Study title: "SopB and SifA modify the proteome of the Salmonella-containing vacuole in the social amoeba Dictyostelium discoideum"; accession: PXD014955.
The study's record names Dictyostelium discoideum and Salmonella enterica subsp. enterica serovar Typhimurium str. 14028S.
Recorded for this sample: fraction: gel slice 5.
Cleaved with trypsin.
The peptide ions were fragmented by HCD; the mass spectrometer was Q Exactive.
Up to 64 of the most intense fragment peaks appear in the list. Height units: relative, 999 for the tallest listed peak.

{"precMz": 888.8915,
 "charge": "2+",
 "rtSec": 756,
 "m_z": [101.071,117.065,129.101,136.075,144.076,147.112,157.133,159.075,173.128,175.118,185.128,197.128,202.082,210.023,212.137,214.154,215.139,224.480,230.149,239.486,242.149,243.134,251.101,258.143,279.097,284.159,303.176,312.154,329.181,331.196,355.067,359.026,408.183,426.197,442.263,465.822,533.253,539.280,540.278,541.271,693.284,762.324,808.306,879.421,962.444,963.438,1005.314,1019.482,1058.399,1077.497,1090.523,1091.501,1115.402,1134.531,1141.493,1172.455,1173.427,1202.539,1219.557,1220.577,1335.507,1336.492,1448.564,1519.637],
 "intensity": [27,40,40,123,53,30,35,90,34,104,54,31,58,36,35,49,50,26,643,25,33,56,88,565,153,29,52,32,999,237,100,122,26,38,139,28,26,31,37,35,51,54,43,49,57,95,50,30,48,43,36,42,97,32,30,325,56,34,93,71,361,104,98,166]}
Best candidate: [Carbamidomethyl]-SIAIYGGSYDC[Carbamidomethyl]SDPSK (70%)
Precursor neutral mass: 1775.768 Da
Explained peaks: a1 117.07 | y1-H2O 129.10 | Imm-Y 136.08 | y1 147.11 | int(IA-CO) 157.13 | int(IA) 185.13 | int(GGS) 202.08 | a2 230.15 | int(SY) 251.10 | b2 258.14 | int(YD) 279.10 | b3 329.18 | y3 331.20 | b4 442.26 | y5 533.25 | y6 693.28 | y7 808.31 | y9 1058.40 | y11 1172.46 | y12 1335.51 | y14 1519.64